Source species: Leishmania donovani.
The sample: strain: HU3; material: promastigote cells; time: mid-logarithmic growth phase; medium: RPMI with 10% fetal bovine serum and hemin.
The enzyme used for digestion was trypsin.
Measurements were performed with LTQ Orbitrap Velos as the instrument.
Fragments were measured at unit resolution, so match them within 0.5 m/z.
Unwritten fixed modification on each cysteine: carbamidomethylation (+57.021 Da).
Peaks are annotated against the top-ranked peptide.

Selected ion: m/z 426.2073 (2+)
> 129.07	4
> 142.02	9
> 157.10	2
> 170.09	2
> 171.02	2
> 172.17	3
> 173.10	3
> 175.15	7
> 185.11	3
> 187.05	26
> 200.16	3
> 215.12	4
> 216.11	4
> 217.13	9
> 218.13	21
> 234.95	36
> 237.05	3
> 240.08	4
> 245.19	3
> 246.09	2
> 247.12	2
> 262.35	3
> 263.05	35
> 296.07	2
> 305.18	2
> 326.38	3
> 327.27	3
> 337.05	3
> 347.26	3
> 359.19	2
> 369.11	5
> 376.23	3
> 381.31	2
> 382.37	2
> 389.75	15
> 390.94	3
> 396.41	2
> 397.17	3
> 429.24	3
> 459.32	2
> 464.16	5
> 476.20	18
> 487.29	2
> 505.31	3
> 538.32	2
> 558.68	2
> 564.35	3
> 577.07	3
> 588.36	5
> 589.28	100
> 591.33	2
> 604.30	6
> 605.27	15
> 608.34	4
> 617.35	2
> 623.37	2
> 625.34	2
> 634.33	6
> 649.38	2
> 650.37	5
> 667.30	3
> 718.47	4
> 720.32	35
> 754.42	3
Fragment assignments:
589.28  y5
234.95  a2
720.32  y6
263.05  b2
218.13  y2
476.20  y4
634.33  b5
129.07  y1-H2O
505.31  b4
347.26  y3
376.23  b3
Putative peptide: MMIEEAK (prob. 99%)
Calculated mass: 850.3929 Da
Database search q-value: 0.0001
Protein: T-complex protein 1 subunit epsilon (CGC20_33865, A0A3S7X5D6)
Protein positions: 387-393
Organism: Leishmania donovani
Measured neutral mass: 850.400 Da
Order not shown by the fragments: A6-K7